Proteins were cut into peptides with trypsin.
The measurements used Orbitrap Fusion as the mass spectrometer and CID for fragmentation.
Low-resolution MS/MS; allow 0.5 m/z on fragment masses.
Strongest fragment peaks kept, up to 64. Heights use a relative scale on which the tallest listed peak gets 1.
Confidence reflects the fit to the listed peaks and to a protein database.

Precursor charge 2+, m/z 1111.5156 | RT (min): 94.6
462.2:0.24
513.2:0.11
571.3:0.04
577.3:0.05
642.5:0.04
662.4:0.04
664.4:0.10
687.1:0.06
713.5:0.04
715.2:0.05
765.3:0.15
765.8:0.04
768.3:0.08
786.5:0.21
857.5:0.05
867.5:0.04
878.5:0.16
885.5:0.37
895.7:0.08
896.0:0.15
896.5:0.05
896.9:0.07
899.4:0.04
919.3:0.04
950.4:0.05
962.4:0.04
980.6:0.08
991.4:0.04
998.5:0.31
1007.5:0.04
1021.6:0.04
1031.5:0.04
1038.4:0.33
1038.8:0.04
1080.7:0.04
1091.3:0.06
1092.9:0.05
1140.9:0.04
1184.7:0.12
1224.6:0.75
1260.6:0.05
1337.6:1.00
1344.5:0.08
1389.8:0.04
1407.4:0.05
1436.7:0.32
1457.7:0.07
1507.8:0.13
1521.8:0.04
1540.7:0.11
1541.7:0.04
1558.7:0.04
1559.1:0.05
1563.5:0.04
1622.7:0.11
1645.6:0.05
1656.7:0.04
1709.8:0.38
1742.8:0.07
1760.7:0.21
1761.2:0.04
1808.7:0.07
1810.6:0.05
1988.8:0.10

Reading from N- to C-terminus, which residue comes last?
Lysine, written K.

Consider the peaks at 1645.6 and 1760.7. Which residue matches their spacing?
Gap: 115.1 | Match: aspartate (D) | Residue mass: 115.0

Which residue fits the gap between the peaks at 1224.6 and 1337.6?
That is a gap of 113.0, so it matches leucine or isoleucine (L/I) (residue mass 113.1).

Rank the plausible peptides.
VADQVSDAVLDAC(+57.02)LTSDPMSK, near certain, 99%

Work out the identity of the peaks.
462.2 -> y4 | 577.3 -> y5 +D | 664.4 -> y6 +S | 765.3 -> y7 +T | 878.5 -> y8 +L | 1038.4 -> y9 +C(+57.02) | 1224.6 -> y11 +DA | 1337.6 -> y12 +L | 1436.7 -> y13 +V | 1507.8 -> y14 +A | 1622.7 -> y15 +D | 1709.8 -> y16 +S | 1808.7 -> y17 +V | 513.2 -> b5 | 715.2 -> b7 +SD | 786.5 -> b8 +A | 885.5 -> b9 +V | 998.5 -> b10 +L | 1184.7 -> b12 +DA | 1344.5 -> b13 +C(+57.02) | 1457.7 -> b14 +L | 1558.7 -> b15 +T | 1645.6 -> b16 +S | 1760.7 -> b17 +D | 1988.8 -> b19 +PM | 896.0 -> y17-18^2+ | 768.3 -> b8-18 | 867.5 -> b9-18 | 980.6 -> b10-18 | 1540.7 -> b15-18 | 1742.8 -> b17-18 | 857.5 -> a9